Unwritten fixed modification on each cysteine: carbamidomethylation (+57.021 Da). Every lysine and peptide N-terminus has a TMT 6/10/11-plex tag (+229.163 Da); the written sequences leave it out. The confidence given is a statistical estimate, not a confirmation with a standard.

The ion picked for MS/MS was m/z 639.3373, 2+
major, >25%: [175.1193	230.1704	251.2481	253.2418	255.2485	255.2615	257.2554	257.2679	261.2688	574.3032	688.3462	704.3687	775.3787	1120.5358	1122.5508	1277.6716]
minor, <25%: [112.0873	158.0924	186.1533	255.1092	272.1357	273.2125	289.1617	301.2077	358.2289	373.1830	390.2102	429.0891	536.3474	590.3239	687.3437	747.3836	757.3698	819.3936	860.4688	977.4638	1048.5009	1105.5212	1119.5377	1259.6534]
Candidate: AGTDNSITNR
Confidence: 0.99
Formula: C48[13C]4H89N16[15N]O20; Matched intensity: 47%; Backbone bonds with an ion: 9 of 9; Protein: Transmembrane protein 38B (A0A3Q2ECP9); Location: 265-274; Protein's organism: Cyprinodon variegatus; Order not fixed by the main ion series: none
Peak identities: {"immonium R-NH3": 112.0873, "y1-NH3": 158.0924, "y1": 175.1193, "intact tag": 230.1704, "y2-NH3": 272.1357, "a1": 273.2125, "y2": 289.1617, "b1": 301.2077, "b2": 358.2289, "y3-NH3": 373.1830, "y3": 390.2102, "b4": 574.3032, "y5": 590.3239, "y6-NH3": 687.3437, "b5": 688.3462, "y6": 704.3687, "a6": 747.3836, "b6-H2O": 757.3698, "b6": 775.3787, "y7": 819.3936, "y9": 977.4638, "p": 1277.6716}

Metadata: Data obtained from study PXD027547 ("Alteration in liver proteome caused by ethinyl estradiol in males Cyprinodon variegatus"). Sample from Cyprinodon variegatus. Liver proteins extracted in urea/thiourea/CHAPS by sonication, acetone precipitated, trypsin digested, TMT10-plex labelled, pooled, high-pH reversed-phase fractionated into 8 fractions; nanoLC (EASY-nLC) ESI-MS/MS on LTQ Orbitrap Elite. Recorded for this sample: run type: fraction series; material: liver; sex: male; TMT mix: 5 ethinyl estradiol 100 ng/L pools and 5 solvent control (DMSO) pools; time: 7 days exposure. enzyme=trypsin. The instrument in this experiment was LTQ Orbitrap Elite.